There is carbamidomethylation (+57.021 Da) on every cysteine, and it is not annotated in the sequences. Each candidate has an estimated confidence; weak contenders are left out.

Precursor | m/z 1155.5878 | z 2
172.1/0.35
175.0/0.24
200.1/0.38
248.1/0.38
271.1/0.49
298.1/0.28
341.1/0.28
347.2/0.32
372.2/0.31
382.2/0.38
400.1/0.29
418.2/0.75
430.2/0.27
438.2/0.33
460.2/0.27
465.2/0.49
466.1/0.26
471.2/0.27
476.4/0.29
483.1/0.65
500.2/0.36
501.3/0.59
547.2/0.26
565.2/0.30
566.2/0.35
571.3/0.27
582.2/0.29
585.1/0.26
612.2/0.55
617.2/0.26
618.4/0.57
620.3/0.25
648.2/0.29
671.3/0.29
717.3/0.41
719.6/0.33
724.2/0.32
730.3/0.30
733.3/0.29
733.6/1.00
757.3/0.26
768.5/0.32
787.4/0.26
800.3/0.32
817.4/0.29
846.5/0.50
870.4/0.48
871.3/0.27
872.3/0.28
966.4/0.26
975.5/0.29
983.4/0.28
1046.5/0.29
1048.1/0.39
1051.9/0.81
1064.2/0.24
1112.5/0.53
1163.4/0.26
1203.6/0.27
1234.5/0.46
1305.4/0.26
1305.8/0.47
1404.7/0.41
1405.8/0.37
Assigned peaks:
172.1,a2
200.1,b2
248.1,y2
271.1,b3
347.2,y3
382.2,b4-NH3
418.2,y4
483.1,b5-NH3
500.2,b5
618.4,y6
717.3,b7-NH3
733.6,y7
817.4,b8-H2O
846.5,y8
975.5,y9
1234.5,y12
1305.8,y13
1404.7,y14
1405.8,y14 isotope
Ranked matches:
* QAAQTFSTAVAAGMELDSIAVTK | 0.99
Molecular formula: C99H164N26O35S | Calculated monoisotopic mass: 2309.1573 Da | Error: +1.6 ppm | Share of listed intensity explained: 38% | Backbone bonds with an ion: 13 of 22 | Protein: Peptidase S8 and S53, subtilisin, kexin, sedolisin (Tery_2362, Q112J2) | Position in protein: 590-612 | Organism: Trichodesmium erythraeum | Neutral mass: 2309.161 Da | Termini: one end was not made by the enzyme

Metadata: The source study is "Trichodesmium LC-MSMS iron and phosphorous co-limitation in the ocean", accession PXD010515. Taxon: Trichodesmium erythraeum IMS101. Sample details: strain: IMS101. The protein sample was treated with trypsin for digestion. Run on Orbitrap Fusion. Fragment masses are of low resolution, good to about 0.5 m/z.